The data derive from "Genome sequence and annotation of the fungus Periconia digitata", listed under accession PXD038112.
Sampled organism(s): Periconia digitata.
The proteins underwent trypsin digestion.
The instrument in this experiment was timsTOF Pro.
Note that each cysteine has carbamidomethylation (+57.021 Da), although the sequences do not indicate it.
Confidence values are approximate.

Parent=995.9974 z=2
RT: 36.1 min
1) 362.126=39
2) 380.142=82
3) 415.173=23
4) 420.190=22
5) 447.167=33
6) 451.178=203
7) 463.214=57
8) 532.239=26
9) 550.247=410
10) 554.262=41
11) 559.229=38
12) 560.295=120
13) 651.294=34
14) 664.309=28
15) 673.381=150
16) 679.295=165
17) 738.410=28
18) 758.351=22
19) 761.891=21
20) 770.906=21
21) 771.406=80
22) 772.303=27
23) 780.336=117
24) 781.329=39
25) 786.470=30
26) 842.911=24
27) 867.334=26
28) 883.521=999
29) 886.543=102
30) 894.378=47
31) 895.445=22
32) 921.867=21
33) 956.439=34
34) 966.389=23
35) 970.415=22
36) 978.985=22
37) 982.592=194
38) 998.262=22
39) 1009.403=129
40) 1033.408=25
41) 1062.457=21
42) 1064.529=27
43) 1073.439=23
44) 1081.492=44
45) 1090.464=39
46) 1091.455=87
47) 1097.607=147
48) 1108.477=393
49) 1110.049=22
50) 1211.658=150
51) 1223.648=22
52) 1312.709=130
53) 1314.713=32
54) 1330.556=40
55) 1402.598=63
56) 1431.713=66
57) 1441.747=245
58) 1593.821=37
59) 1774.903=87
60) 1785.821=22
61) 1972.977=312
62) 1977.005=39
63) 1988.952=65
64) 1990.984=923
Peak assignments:
ion	m/z
y5	560.295
y6 +L	673.381
y7 +L	786.470
y8 +P	883.521
y9 +V	982.592
y10 +D	1097.607
y11 +N	1211.658
y12 +T	1312.709
y13 +E	1441.747
y14(2+) +V	770.906
y16 +YA	1774.903
b3 +DTY	380.142
b4 +A	451.178
b5 +V	550.247
b6 +E	679.295
b7 +T	780.336
b8 +N	894.378
b9 +D	1009.403
b10 +V	1108.477
b13 +PLL	1431.713
y14-H2O(2+)	761.891
y15-H2O	1593.821
b3-H2O	362.126
b5-H2O	532.239
b10-H2O	1090.464
b10-NH3	1091.455
a6	651.294
precursor	1990.984
internal YAVE	463.214
Matches:
- DTYAVETNDVPLLNEGLK (high)
Monoisotopic mass: 1989.9895 Da
Precursor error: -4.6 ppm
Matched intensity: 78%
Backbone bonds with an ion: 12 of 17
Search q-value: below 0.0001
From protein: Sorting nexin MVP1 (PDIGIT_LOCUS14420, A0A9W4XWQ1)
Organism: Periconia digitata
Observed mass: 1989.980 Da
Residues whose order the peaks leave open: D1-T2, N14-K18